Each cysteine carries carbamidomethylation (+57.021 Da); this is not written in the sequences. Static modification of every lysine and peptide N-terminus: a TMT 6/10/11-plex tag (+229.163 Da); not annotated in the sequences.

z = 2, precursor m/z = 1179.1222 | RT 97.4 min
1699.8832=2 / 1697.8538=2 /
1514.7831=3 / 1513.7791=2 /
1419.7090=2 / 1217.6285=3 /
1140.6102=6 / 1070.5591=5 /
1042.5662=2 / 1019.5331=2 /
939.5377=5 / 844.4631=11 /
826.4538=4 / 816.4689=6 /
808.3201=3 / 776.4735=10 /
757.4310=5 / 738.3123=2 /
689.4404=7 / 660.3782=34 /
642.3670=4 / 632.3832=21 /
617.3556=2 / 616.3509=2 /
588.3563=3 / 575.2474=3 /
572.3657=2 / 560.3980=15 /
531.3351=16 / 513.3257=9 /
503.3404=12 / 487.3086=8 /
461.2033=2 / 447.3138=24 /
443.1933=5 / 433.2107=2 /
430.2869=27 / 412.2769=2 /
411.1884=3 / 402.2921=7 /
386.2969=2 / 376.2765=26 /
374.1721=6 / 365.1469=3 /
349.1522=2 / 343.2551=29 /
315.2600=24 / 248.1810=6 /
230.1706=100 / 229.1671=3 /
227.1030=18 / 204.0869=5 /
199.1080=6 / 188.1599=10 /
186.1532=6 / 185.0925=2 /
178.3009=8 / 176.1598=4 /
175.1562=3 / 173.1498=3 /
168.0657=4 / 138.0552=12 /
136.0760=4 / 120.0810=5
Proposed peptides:
1. LSTEPSPEFSNYSEIAK (0.99)
Modifications: only the fixed ones; Formula: C100[13C]8H167N21[15N]2O35; Calculated monoisotopic mass: 2356.2204 Da; Intensity explained: 83%; Species: Mus musculus
Peaks accounted for: 120.0810 is imm(F), 136.0760 is imm(Y), 185.0925 is internal PS, 199.1080 is internal EP-CO, 227.1030 is internal EP, 230.1706 is tag ion, 315.2600 is a1, 343.2551 is b1, 349.1522 is internal FSN, 365.1469 is internal SNY, 374.1721 is internal PEF, 376.2765 is y1, 402.2921 is a2, 411.1884 is internal EPSP, 412.2769 is b2-H2O, 430.2869 is b2, 447.3138 is y2, 461.2033 is internal SPEF, 503.3404 is a3, 513.3257 is b3-H2O, 531.3351 is b3, 560.3980 is y3, 575.2474 is internal PEFSN, 632.3832 is a4, 642.3670 is b4-H2O, 660.3782 is b4, 689.4404 is y4, 738.3123 is internal PEFSNY, 757.4310 is b5, 776.4735 is y5, 816.4689 is a6, 826.4538 is b6-H2O, 844.4631 is b6, 939.5377 is y6, 1042.5662 is a8, 1070.5591 is b8, 1140.6102 is y8, 1217.6285 is b9, 1513.7791 is y11, 1514.7831 is y11 13C, 1697.8538 is y13

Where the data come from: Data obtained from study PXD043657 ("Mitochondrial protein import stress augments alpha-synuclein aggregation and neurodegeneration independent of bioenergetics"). The material is from Mus musculus. Sample details: material: spinal cord, Triton X-100 insoluble fraction; extract: 0.5% Triton X-100 insoluble fraction. Proteins were cut into peptides with trypsin. Analysis was carried out on Orbitrap Fusion Lumos.